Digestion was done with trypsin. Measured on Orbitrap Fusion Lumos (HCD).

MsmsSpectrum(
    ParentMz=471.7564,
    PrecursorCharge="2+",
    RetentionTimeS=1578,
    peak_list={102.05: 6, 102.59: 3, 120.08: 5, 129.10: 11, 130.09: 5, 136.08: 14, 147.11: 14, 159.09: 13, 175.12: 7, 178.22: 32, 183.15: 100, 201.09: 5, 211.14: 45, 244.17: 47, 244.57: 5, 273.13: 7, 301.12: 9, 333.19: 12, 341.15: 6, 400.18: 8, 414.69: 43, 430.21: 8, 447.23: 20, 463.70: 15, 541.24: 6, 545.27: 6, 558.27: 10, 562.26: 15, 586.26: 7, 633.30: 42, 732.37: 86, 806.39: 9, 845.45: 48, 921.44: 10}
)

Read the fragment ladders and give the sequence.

The 2+ precursor at m/z 471.7564 corresponds to a neutral mass of 941.498 Da.

Beginning at water plus a proton (19.018), read the y ions from the C-terminus:
y1 147.11: +128.09 = K
y2 333.19: +186.08 = W
y3 447.23: +114.04 = N
y4 562.26: +115.03 = D
y5 633.30: +71.04 = A
y6 732.37: +99.07 = V
y7 845.45: +113.08 = L/I
Beyond the last y ion, up to the whole peptide (MH+): 97.06 = P

matched_peptide = PLVADNWK; calculated_mass = 941.497 Da. The steps do not tell L from I, so the letters chosen there are not shown by the ladders.

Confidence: 99%
Assigned peaks: y1-H2O = 129.10, y1-NH3 = 130.09, y1 = 147.11, W immonium = 159.09, a2 = 183.15, b2 = 211.14, y2 = 333.19, internal VADN = 400.18, y3-NH3 = 430.21, y3 = 447.23, y4 = 562.26, y5 = 633.30, y6 = 732.37, y7 = 845.45